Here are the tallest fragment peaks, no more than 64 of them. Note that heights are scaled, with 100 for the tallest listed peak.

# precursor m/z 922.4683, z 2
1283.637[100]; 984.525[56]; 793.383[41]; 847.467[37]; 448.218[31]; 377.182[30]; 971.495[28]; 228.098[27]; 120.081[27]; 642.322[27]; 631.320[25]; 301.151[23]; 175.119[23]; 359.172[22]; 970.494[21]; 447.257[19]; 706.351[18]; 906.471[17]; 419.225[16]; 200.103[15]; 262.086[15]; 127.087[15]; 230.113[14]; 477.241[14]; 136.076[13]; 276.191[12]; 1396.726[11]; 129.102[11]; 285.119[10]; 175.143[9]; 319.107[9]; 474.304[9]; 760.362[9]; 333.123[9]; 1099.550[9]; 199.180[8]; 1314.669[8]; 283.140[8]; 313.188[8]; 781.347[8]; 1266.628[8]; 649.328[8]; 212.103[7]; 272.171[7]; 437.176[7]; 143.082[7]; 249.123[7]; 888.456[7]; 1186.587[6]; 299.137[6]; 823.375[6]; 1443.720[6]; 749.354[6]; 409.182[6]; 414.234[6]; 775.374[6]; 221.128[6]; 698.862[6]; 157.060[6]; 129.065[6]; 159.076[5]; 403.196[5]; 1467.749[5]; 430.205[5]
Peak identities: 175.119 y1+ +R | 474.304 y4+ +LVS | 847.467 y7+ +PFE | 984.525 y8+ +H | 1099.550 y9+ +D | 1186.587 y10+ +S | 1283.637 y11+ +P | 642.322 y11++ | 1396.726 y12+ +L | 698.862 y12++ | 1467.749 y13+ +A | 249.123 b2+ +FT | 377.182 b3+ +Q | 448.218 b4+ +A | 359.172 b3-H2O+ | 430.205 b4-H2O+ | 221.128 a2+ | 200.103 QA internal | 212.103 TQ-H2O internal | 230.113 TQ internal | 283.140 TQA-H2O internal | 301.151 TQA internal | 313.188 QAL internal | 414.234 TQAL internal | 437.176 PSDH internal | 120.081 imm. F
Peptide call: FTQALPSDHPFELVSR [0.99]
Modifications: none; Mass error: -2.4 ppm; Bond coverage: 10 of 15; From protein: guanylate cyclase (PTSG_09824, F2UP57); Protein positions: 604-619; Residues the ladder does not order: F1-T2, P10-E12, L13-S15

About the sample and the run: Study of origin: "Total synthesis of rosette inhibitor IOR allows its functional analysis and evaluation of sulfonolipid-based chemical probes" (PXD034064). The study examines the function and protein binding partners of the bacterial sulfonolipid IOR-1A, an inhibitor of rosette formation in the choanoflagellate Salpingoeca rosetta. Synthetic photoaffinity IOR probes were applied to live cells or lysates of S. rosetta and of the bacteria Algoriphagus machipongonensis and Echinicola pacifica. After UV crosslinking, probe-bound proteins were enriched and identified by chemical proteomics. Proteolytic enzyme: trypsin.